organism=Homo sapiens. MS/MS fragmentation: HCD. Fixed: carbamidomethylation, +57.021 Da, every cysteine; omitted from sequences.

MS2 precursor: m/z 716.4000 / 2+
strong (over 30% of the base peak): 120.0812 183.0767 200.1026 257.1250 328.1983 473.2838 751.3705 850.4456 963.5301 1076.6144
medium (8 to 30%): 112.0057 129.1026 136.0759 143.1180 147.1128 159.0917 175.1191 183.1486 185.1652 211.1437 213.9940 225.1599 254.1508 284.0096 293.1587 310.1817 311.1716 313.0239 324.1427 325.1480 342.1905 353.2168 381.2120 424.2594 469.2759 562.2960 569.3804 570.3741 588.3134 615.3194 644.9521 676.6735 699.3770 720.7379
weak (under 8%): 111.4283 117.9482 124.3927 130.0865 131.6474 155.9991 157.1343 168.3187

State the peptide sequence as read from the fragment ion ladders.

The precursor at m/z 716.4000, charge 2+, has a neutral mass of 1430.785 Da.

The y series goes from the C-terminus, and its starting value is water plus a proton (19.018):
y1 175.1191: +156.1013 = R
y ion 473.2838: +298.1647 = a stretch that the mass alone does not identify
y ion 588.3134: +115.0296 = D
y ion 751.3705: +163.0571 = Y
y ion 850.4456: +99.0751 = V
y ion 963.5301: +113.0845 = L/I
y ion 1076.6144: +113.0843 = L/I
Intact peptide (MH+) less the final y ion: 355.18 = a stretch that the mass alone does not identify

The b-ion series, read from the N-terminus, with a start of 1.007 (one proton):
b2 200.1026: +199.0953 = maybe A + Q; order not shown
b3 257.1250: +57.0224 = G
b5 469.2759: +212.1509 = maybe L/I + V; order not shown

Joining the ladders at b 257.1250 and y 1076.6144: 99.06 = V

Result: <gap 199.0953>GVLLVYD<gap 298.1647>R, incomplete where a mass is shown. L is written for L/I.

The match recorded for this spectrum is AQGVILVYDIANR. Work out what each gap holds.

199.0953 Da is AQ, whose residues add up to 199.096.
298.1647 Da is IAN, whose residues add up to 298.164.
Peptide mass: 1430.788 Da (calculated).

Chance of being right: 0.99
Fragment assignments: 136.0759 = Y immonium, 175.1191 = y1, 183.0767 = b2-NH3, 200.1026 = b2, 257.1250 = b3, 342.1905 = y3-H2O, 469.2759 = b5, 473.2838 = y4, 588.3134 = y5, 751.3705 = y6, 850.4456 = y7, 963.5301 = y8, 1076.6144 = y9